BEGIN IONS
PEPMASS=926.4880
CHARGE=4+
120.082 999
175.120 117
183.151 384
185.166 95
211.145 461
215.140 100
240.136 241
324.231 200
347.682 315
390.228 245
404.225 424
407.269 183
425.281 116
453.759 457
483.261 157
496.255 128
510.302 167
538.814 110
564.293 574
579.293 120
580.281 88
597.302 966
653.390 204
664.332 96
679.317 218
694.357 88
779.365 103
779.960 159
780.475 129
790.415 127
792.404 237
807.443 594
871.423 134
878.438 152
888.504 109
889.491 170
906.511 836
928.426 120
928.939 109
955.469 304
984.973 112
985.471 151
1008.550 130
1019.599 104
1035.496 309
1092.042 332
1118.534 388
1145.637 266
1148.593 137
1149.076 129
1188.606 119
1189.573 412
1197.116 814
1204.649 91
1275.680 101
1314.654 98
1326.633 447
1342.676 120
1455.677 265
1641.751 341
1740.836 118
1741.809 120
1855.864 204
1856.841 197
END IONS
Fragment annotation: 175.120 -> y1+ +R, 564.293 -> y4+ +FQN, 679.317 -> y5+ +D, 792.404 -> y6+ +L, 955.469 -> y7+ +Y, 1118.534 -> y8+ +Y, 1189.573 -> y9+ +A, 1326.633 -> y10+ +H, 1455.677 -> y11+ +E, 1641.751 -> y12+ +W, 1740.836 -> y13+ +V, 1855.864 -> y14+ +D, 928.426 -> y14++, 984.973 -> y15++ +I, 1035.496 -> y16++ +T, 1092.042 -> y17++ +L, 1148.593 -> y18++ +L, 1197.116 -> y19++ +P, 1342.676 -> y22++ +GSF, 483.261 -> b5+, 597.302 -> b6+ +N, 694.357 -> b7+ +P, 807.443 -> b8+ +L, 906.511 -> b9+ +V, 1019.599 -> b10+ +L, 1188.606 -> y19-NH3++, 579.293 -> b6-H2O+, 580.281 -> b6-NH3+, 790.415 -> b8-NH3+, 888.504 -> b9-H2O+, 889.491 -> b9-NH3+, 1145.637 -> b12-H2O+, 183.151 -> int PL-CO, 211.145 -> int PL, 215.140 -> int LT, 324.231 -> int PLL, 425.281 -> int PLLT, 496.255 -> int PNAVN, 653.390 -> int PLLTID, 120.082 -> imm. F, 985.471 -> y15++ M+1
Hits:
1. TPNAVNPLVLGSFPLLTIDVWEHAYYLDFQNR, probability 0.75
2. PTNAVNPLVLGSFPLLTIDVWEHAYYLDFQNR, probability 0.20
Precursor neutral mass: 3701.923 Da

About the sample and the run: Sample source (organism): Arabidopsis thaliana. Recorded for this sample: strain: Col-0; genotype: wild type; material: seedlings (cotyledons); treatment: lincomycin; time: 6 days after sowing; extract: soluble protein fraction. The digesting enzyme was trypsin. These spectra were measured on Q Exactive.